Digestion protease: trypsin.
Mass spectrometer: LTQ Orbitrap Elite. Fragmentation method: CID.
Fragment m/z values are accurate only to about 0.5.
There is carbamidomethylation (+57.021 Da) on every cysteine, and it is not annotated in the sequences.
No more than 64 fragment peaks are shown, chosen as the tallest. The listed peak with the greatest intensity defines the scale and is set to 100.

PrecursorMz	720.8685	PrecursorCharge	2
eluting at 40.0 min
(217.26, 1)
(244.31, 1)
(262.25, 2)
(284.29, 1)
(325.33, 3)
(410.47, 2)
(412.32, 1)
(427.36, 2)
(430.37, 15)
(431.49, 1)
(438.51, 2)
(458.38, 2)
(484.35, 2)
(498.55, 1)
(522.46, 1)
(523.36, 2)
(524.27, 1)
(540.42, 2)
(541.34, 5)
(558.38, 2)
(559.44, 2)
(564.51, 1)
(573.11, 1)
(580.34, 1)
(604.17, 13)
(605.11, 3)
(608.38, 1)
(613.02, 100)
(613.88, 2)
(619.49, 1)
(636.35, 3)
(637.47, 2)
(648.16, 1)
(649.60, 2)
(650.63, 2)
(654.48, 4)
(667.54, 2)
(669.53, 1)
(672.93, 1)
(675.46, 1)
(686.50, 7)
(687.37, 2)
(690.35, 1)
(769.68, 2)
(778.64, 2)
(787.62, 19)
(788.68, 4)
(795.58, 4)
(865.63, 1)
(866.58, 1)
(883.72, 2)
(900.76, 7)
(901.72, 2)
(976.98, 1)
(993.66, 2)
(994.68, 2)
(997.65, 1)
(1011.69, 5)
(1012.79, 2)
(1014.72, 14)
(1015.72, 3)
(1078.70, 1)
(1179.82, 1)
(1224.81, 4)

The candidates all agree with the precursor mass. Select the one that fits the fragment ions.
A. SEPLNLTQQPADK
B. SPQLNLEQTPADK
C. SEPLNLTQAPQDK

Choice A (SEPLNLTQQPADK).

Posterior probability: 99%
Ions assigned:
y4: 430.37
y4 M+1: 431.49
y5: 558.38
y11-H2O++: 604.17
y11++: 613.02
b6-H2O: 636.35
b6: 654.48
y6: 686.50
y6 M+1: 687.37
y7: 787.62
y7 M+1: 788.68
y8: 900.76
y8 M+1: 901.72
b9-H2O: 993.66
b9-NH3: 994.68
b9: 1011.69
b9 M+1: 1012.79
y9: 1014.72
y9 M+1: 1015.72
y11: 1224.81